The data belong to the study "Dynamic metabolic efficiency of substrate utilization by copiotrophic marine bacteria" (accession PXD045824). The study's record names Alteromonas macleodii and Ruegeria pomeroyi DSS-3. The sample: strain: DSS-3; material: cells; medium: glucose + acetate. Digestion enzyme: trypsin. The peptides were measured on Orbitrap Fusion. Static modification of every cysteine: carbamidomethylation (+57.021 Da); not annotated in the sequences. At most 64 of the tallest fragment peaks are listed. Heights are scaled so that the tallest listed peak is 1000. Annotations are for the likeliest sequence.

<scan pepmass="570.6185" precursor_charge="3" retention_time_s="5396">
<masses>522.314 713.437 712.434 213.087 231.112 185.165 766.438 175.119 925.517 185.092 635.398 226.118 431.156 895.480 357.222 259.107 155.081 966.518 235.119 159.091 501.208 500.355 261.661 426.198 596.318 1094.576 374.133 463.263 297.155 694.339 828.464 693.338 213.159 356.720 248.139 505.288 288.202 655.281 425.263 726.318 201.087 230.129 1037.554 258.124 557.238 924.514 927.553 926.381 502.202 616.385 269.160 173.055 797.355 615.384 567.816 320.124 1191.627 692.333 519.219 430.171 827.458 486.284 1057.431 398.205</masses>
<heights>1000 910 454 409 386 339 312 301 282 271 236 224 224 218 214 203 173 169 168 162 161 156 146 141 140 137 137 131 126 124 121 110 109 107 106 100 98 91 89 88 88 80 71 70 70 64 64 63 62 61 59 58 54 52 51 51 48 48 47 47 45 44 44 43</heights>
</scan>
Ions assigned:
internal PG	155.081
internal DG	173.055
y1+	175.119
internal AE	201.087
internal GAP	226.118
internal PH	235.119
a2+	248.139
b2-H2O+	258.124
b2-NH3+	259.107
y4++	261.661
y2+	288.202
internal APGA	297.155
internal FDG	320.124
b3-NH3+	374.133
y3+	425.263
internal PGAAE	426.198
b4-H2O+	430.171
b4-NH3+	431.156
b5-H2O+	501.208
y4-NH3+	505.288
b5+	519.219
y4+	522.314
internal PGAAEM	557.238
y11++	596.318
y5+	635.398
b7-H2O+	655.281
b8-H2O+	726.318
y6+	766.438
b9-H2O+	797.355
y7+	895.480
y8+	966.518
y9+	1037.554
b11-H2O+	1057.431
y10+	1094.576
y11+	1191.627
Candidate peptides:
1) QFDGAPGAAEMLPHIR - firm
Calculated monoisotopic mass: 1708.8355 Da | Error: -1.1 ppm | Intensity explained: 52% | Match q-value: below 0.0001 | Species: Ruegeria pomeroyi